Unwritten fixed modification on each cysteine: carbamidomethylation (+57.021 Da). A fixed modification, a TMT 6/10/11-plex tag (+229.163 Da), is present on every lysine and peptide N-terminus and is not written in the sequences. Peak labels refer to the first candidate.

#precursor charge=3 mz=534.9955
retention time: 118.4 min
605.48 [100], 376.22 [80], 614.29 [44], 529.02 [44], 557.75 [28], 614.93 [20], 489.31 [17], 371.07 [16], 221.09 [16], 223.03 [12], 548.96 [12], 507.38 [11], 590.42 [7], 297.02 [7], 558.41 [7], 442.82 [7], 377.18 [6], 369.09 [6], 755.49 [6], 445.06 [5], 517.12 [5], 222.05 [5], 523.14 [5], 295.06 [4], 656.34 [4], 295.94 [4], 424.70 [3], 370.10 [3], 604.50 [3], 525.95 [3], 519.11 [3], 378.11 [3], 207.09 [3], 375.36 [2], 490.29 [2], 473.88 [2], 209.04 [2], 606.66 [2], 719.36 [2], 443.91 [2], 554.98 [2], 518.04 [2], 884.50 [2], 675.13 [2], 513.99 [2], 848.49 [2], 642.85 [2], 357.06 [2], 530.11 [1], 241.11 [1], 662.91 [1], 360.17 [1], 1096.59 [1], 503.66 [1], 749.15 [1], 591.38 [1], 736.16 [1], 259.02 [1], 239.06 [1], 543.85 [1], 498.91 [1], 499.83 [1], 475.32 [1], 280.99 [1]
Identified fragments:
376.22  y1
489.31  y2
590.42  y3
848.49  y5
424.70  y5^2
656.34  b4
755.49  b5
884.50  b6
442.82  b6^2
507.38  b7^2
557.75  b8^2
614.29  b9^2
548.96  b8-H2O^2
605.48  b9-H2O^2
529.02  p-H2O^3
377.18  y1 iso1
490.29  y2 iso1
591.38  y3 iso1
Top candidate: VVEVVEETIK 0.99
Molecular formula: C67[13C]8H129N13[15N]2O22; Calculated monoisotopic mass: 1601.9646 Da; Explained intensity: 68%; Backbone bonds with an ion: 6 of 9; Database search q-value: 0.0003; Order not shown by the fragments: V1-V4

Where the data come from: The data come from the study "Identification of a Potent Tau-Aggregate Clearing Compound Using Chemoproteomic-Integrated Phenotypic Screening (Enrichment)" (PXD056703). Sample species: Homo sapiens. Recorded for this sample: strain: SH-SY5Y; material: cell lysate; extract: streptavidin enrichment of probe-labelled proteins. The digest was prepared with trypsin. Instrument used: Orbitrap Fusion Lumos. Fragmentation used: CID. The fragment scans are low resolution (about ±0.5 m/z).